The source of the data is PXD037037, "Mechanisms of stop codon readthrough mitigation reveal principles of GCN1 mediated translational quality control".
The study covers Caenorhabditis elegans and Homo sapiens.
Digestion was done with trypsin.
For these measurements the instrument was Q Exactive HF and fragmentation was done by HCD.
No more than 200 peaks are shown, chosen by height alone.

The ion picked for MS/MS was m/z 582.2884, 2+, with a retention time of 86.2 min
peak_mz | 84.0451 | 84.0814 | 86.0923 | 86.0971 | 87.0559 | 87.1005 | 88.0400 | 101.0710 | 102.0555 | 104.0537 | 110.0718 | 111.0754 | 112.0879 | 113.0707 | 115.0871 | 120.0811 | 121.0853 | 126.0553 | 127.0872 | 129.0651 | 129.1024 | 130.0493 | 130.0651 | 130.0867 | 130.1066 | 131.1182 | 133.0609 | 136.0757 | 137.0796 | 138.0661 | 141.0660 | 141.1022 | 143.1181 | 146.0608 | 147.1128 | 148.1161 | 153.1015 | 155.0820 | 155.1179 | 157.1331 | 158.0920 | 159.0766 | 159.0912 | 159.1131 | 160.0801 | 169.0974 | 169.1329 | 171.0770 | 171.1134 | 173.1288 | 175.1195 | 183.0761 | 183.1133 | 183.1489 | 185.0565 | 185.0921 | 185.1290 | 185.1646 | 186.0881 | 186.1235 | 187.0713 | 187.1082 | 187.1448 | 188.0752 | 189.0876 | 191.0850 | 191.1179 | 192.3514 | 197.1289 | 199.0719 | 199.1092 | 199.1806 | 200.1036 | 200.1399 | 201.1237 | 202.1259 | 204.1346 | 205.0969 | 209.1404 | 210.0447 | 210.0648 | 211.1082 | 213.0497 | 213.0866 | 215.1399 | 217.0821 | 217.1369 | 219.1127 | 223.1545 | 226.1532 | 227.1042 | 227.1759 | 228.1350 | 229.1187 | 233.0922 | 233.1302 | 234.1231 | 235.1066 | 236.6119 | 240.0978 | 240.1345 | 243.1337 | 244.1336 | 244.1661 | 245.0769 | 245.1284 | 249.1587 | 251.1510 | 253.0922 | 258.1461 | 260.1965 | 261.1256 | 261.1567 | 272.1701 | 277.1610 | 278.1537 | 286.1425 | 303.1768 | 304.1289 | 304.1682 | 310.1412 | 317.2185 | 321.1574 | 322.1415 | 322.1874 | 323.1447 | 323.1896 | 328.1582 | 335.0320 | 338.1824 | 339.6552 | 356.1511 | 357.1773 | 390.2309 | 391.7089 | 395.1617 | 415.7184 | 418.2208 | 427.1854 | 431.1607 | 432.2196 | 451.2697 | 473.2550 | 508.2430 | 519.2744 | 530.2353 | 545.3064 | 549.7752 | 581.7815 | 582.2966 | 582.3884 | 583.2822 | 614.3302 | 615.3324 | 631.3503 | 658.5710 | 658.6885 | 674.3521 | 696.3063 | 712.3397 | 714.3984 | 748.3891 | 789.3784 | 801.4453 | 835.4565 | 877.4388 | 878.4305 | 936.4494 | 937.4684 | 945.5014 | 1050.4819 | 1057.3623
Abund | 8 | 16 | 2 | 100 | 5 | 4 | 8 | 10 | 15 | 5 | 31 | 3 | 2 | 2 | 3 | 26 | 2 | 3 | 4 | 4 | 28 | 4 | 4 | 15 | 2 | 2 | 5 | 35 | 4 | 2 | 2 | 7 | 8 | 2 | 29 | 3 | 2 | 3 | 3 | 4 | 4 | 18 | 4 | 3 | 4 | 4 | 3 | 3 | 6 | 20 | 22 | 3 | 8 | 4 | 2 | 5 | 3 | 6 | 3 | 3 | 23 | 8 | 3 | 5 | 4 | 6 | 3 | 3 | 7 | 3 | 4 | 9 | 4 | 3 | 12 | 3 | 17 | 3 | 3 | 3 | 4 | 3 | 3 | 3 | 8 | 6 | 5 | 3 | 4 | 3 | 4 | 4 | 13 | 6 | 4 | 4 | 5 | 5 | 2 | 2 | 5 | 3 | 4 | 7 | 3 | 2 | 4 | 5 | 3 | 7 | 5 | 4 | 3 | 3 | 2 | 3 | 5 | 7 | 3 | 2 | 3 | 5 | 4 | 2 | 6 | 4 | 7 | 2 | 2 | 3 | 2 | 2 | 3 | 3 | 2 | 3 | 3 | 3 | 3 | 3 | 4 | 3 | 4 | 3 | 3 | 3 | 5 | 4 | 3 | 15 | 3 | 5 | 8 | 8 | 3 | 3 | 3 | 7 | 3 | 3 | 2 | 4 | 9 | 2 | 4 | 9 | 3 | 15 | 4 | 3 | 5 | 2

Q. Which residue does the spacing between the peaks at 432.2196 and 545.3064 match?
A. Here the gap is 113.0868, a match for leucine or isoleucine (L/I) with its residue mass of 113.0841.

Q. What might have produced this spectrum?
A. {"INFDEIEQR": "confident, 99%"}

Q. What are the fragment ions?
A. immonium E-H2O (84.0451) | immonium L/I (86.0971) | immonium N (87.0559) | immonium L/I iso1 (87.1005) | immonium D (88.0400) | immonium Q (101.0710) | immonium E (102.0555) | immonium R-NH3 (112.0879) | immonium F (120.0811) | immonium F iso1 (121.0853) | y1-NH3 (158.0920) | y1 (175.1195) | a2 (200.1399) | b2-NH3 (211.1082) | b2 (228.1350) | y2 (303.1768) | y3 (432.2196) | y4 (545.3064) | y5 (674.3521) | y6 (789.3784) | y7 (936.4494) | y8 (1050.4819)

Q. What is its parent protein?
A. Uncharacterized protein F07F6.4 (F07F6.4, Q09531, Caenorhabditis elegans), residues 230 to 238.

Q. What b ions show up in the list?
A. b2.